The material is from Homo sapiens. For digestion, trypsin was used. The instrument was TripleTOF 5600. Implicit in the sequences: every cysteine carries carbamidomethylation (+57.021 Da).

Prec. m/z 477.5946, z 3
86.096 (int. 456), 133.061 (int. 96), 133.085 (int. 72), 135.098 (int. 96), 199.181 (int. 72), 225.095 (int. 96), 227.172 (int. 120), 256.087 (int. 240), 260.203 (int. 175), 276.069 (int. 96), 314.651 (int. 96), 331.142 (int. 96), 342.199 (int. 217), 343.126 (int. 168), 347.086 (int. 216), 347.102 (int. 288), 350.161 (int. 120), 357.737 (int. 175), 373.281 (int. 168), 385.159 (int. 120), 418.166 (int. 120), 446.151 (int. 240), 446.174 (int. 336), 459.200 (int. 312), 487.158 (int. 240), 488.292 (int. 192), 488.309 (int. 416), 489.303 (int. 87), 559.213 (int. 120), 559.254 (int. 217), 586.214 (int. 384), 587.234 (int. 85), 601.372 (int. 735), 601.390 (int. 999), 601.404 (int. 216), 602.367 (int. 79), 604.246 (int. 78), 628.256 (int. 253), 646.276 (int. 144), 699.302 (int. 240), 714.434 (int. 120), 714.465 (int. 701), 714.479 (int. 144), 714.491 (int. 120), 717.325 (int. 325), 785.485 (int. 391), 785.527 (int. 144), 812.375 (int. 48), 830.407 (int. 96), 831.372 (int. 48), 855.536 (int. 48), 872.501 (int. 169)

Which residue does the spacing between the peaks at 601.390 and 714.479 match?
They sit 113.089 apart, and that matches leucine or isoleucine (L/I) (residue mass 113.084).

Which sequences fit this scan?
DCAVLSAIIDLIK
Chance of being right: 99%
Next best: nothing close

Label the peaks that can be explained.
imm L/I	86.096
b2	276.069
internal-CAV	331.142
b3	347.102
y6(2+)	357.737
y3	373.281
b4	446.174
y4	488.309
b5	559.254
y5	601.390
b6	646.276
b7-18	699.302
y6	714.479
b7	717.325
y7	785.527
b8	830.407

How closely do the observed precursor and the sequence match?
From the calculated m/z, 477.6023, an error of -16.1 ppm follows.

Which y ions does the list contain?
y3, y4, y5, y6 and y7.